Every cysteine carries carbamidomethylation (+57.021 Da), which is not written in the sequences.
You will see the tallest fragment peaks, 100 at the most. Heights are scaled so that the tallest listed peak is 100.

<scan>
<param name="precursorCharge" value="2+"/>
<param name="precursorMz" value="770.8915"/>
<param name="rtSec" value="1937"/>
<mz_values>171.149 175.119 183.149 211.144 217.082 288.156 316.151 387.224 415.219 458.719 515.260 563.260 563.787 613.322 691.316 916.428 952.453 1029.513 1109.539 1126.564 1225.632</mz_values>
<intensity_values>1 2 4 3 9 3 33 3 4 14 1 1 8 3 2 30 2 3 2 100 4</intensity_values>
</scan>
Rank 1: TDVVPLPQQSWDR (near certain, 99%)
Precursor mass error: +0.2 ppm | Explained intensity: 99% | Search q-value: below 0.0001 | Observed mass: 1539.768 Da | Termini: one end was not made by the enzyme | Order not shown by the fragments: T1-D2, P7-Q8, S10-D12
Fragment annotation: 175.119 = y1, 563.260 = y4, 691.316 = y5, 916.428 = y7, 458.719 = y7++, 1029.513 = y8, 515.260 = y8++, 1126.564 = y9, 563.787 = y9++, 1225.632 = y10, 613.322 = y10++, 217.082 = b2, 316.151 = b3, 415.219 = b4, 1109.539 = y9-NH3, 288.156 = a3, 387.224 = a4, 183.149 = int. PL-CO, 211.144 = int. PL

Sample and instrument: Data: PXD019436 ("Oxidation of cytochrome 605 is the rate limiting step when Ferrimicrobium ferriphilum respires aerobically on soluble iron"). The origin of the sample is Ferrimicrobium acidiphilum DSM 19497. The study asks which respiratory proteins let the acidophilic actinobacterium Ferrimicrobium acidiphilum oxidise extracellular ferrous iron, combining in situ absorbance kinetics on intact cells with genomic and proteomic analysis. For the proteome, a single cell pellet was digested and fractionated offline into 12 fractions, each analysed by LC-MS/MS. Sample details: strain: DSM 19497; material: cells. enzyme=trypsin. MS/MS on Orbitrap Fusion, fragmentation by HCD.